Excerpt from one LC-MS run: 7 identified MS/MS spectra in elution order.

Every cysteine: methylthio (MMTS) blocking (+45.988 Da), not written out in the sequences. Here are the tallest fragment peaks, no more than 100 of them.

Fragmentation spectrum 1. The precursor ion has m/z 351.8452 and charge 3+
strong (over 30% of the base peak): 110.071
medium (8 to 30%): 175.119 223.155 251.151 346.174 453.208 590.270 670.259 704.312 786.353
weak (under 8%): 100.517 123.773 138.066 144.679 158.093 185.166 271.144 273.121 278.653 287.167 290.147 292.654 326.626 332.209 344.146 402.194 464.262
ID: HLVNHYDR
Match confidence: high
Monoisotopic mass: 1052.5152 Da
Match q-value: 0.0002
What each peak is:
m/z 110.071: imm H
m/z 158.093: y1-NH3
m/z 175.119: y1
m/z 223.155: a2
m/z 251.151: b2
m/z 273.121: y2-NH3
m/z 290.147: y2
m/z 292.654: b5-NH3 2+
m/z 332.209: b3-H2O
m/z 344.146: y5-NH3 2+
m/z 346.174: precursor-NH3 3+
m/z 402.194: y6 2+
m/z 453.208: y3
m/z 464.262: b4
m/z 590.270: y4
m/z 704.312: y5
m/z 786.353: y6-NH3

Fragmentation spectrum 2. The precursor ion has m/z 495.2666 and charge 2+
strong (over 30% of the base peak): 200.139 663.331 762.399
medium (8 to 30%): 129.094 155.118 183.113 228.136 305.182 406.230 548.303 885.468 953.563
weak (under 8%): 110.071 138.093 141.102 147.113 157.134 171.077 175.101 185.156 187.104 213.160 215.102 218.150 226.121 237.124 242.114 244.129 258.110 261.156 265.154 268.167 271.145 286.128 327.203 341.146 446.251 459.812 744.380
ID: NLVDAATSAK
Match confidence: high
Monoisotopic mass: 988.5189 Da
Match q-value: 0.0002
What each peak is:
m/z 147.113: y1
m/z 200.139: a2
m/z 213.160: internal-LV
m/z 215.102: internal-VD
m/z 218.150: y2
m/z 228.136: b2
m/z 244.129: internal-AAT
m/z 258.110: internal-DAA
m/z 305.182: y3
m/z 327.203: b3
m/z 406.230: y4
m/z 548.303: y6
m/z 663.331: y7
m/z 762.399: y8

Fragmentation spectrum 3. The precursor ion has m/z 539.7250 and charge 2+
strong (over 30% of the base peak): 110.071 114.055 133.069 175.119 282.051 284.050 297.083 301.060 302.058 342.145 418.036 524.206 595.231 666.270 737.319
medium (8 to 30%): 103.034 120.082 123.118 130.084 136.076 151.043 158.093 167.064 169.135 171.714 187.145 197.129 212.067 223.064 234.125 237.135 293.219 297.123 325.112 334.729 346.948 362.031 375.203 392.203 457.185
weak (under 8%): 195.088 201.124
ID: [+42.0106]-ANNAAACAER
Match confidence: high
Monoisotopic mass: 1077.4332 Da
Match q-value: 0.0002
What each peak is:
m/z 114.055: b1
m/z 158.093: y1-NH3
m/z 175.119: y1
m/z 325.112: b3-NH3
m/z 342.145: b3
m/z 375.203: y3
m/z 524.206: y4
m/z 595.231: y5
m/z 666.270: y6
m/z 737.319: y7

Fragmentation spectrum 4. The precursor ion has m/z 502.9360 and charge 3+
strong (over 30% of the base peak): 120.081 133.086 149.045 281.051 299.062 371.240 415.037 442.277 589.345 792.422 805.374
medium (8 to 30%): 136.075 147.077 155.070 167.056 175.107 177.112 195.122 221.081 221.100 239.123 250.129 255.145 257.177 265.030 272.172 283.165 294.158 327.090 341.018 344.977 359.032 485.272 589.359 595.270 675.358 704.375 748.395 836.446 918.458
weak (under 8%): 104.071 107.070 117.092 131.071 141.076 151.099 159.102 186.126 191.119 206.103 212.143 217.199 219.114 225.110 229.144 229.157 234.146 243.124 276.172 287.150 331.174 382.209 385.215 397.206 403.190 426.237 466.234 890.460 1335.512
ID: FKVEEGDIFAVPR
Match confidence: high
Monoisotopic mass: 1505.7878 Da
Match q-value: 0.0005
What each peak is:
m/z 120.081: imm F
m/z 186.126: y3 2+
m/z 255.145: y2-NH3
m/z 272.172: y2
m/z 276.172: b2
m/z 371.240: y3
m/z 403.190: b7 2+
m/z 442.277: y4
m/z 589.345: y5
m/z 805.374: b7
m/z 890.460: a8
m/z 918.458: b8

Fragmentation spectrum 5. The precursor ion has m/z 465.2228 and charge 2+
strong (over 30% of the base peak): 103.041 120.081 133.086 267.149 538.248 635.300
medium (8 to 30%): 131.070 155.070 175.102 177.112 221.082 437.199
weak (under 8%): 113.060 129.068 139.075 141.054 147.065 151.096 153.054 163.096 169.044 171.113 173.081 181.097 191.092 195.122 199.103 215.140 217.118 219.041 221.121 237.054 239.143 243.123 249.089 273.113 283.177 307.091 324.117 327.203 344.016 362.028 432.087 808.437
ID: FFPTLCR
Match confidence: fairly high
Monoisotopic mass: 928.4299 Da
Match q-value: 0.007
What each peak is:
m/z 120.081: imm F
m/z 215.140: internal-TL
m/z 267.149: a2
m/z 307.091: y2-NH3
m/z 324.117: y2
m/z 437.199: y3
m/z 538.248: y4
m/z 635.300: y5

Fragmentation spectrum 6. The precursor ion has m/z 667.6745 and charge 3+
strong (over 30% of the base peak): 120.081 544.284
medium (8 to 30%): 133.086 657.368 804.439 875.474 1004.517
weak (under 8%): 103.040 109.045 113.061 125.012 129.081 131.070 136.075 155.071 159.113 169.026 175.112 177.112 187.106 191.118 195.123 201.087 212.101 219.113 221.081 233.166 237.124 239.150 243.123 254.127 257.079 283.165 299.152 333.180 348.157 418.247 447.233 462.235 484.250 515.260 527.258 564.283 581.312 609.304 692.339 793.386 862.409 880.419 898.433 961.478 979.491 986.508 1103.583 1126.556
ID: FAGGLYTTSVEAFIPNTGR
Match confidence: high
Monoisotopic mass: 2000.0003 Da
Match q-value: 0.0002
What each peak is:
m/z 120.081: imm F
m/z 136.075: imm Y
m/z 191.118: a2
m/z 201.087: internal-EA
m/z 219.113: b2
m/z 348.157: internal-EAF
m/z 447.233: y4
m/z 527.258: y5-NH3
m/z 544.284: y5
m/z 581.312: a6
m/z 609.304: b6
m/z 657.368: y6
m/z 692.339: b7-H2O
m/z 793.386: b8-H2O
m/z 804.439: y7
m/z 875.474: y8
m/z 880.419: b9-H2O
m/z 898.433: b9
m/z 979.491: b10-H2O
m/z 986.508: y9-H2O
m/z 1004.517: y9
m/z 1103.583: y10

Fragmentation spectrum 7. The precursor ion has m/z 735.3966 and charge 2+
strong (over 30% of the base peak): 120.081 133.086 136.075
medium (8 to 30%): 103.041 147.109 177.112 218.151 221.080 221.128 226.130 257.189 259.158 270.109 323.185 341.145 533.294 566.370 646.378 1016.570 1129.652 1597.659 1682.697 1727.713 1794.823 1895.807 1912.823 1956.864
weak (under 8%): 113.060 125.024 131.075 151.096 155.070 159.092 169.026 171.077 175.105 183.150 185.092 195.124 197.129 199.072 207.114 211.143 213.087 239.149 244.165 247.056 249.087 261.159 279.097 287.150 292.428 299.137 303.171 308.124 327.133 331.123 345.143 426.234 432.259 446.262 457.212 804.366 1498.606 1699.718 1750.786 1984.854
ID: DPGAIEAAVLSGLEK
Match confidence: fairly high
Monoisotopic mass: 1468.7773 Da
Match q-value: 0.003
What each peak is:
m/z 185.092: a2
m/z 213.087: b2
m/z 270.109: b3
m/z 341.145: b4
m/z 446.262: y4
m/z 533.294: y5
m/z 646.378: y6
m/z 1016.570: y10
m/z 1129.652: y11

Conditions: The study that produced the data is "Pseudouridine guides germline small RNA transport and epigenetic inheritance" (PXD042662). The sample material stems from Arabidopsis thaliana. Conditions of this sample: extract: anti-GFP immunoprecipitation. The enzyme used for digestion was trypsin. Mass spectrometer: Orbitrap Exploris 480.